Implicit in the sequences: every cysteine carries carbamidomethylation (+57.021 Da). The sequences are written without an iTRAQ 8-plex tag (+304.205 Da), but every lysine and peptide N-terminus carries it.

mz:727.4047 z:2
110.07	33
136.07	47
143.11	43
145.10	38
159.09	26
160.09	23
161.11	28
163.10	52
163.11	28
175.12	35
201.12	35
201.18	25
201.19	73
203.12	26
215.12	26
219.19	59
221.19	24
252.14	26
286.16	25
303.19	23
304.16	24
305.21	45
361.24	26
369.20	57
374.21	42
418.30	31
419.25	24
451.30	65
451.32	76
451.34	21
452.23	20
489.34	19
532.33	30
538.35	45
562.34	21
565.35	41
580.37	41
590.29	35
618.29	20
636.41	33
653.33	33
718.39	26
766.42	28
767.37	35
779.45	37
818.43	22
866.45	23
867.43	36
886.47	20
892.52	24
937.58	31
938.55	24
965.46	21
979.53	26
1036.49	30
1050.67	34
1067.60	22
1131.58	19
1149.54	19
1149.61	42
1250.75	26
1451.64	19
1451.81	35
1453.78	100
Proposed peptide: LAFLDTDAAGR [90%]
Mods: only the fixed ones; Formula: C57[13C]7H104N17[15N]O20; Precursor error: +4.7 ppm; Matched intensity: 16%; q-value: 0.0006; Neutral mass: 1452.795 Da
Peak assignments: 305.21 whole tag, 374.21 y4+, 175.12 y1+, 590.29 y6+, 636.41 b3+, 418.30 b1+, 1036.49 y10+, 718.39 prec-H2O++, 215.12 y2-NH3+, 965.46 y9+, 489.34 b2+

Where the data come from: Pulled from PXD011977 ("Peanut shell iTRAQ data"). Origin (species): Arachis hypogaea. Sample details: run type: fraction series; material: shell; extract: high-pH reversed-phase peptide fraction; itraq channels: mixed treatment conditions. Digestion of the proteins employed trypsin. What were the spectra measured on? TripleTOF 5600.